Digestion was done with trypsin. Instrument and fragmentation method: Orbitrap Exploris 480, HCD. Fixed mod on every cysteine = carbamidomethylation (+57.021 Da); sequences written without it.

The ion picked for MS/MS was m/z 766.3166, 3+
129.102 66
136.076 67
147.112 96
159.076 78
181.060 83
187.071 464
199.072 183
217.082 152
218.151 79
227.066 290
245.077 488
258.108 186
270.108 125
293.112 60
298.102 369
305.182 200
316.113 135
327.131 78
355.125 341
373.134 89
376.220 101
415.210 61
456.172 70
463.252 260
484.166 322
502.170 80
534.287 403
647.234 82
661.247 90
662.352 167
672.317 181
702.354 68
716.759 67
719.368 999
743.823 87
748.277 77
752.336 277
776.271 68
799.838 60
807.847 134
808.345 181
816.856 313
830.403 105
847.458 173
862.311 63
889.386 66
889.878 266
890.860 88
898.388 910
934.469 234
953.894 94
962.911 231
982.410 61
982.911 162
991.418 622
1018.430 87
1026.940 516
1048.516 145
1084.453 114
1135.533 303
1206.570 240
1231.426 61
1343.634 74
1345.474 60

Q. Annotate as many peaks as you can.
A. 147.112 is y1; 218.151 is y2; 305.182 is y3; 376.220 is y4; 463.252 is y5; 534.287 is y6; 662.352 is y7; 719.368 is y8; 934.469 is y10; 1048.516 is y11; 1135.533 is y12; 1206.570 is y13; 1343.634 is y14; 672.317 is y14^2; 752.336 is y15^2; 816.856 is y16^2; 898.388 is y17^2; 962.911 is y18^2; 991.418 is y19^2; 1026.940 is y20^2; 1084.453 is y21^2; 245.077 is b2; 316.113 is b3; 373.134 is b4; 129.102 is y1-H2O; 830.403 is y9-NH3; 415.210 is y9-H2O^2; 743.823 is y15-NH3^2; 807.847 is y16-H2O^2; 808.345 is y16-NH3^2; 889.386 is y17-H2O^2; 889.878 is y17-NH3^2; 953.894 is y18-H2O^2; 982.410 is y19-H2O^2; 982.911 is y19-NH3^2; 1018.430 is y20-NH3^2; 227.066 is b2-H2O; 298.102 is b3-H2O; 355.125 is b4-H2O; 484.166 is b5-H2O; 647.234 is b6-H2O; 776.271 is b7-H2O; 1231.426 is b11-H2O; 1345.474 is b12-H2O; 716.759 is b13-H2O^2; 217.082 is a2; 159.076 is internal AS; 187.071 is internal DA; 258.108 is internal AGE; 293.112 is internal EY; 136.076 is immonium Y

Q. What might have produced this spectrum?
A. EDAGEYECHASNSQGQASASAK
Assignment confidence: very strong, 99%
Also possible: -

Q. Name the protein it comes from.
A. Insulin-like growth factor-binding protein 7 (IGFBP7, Q16270), residues 241 to 262.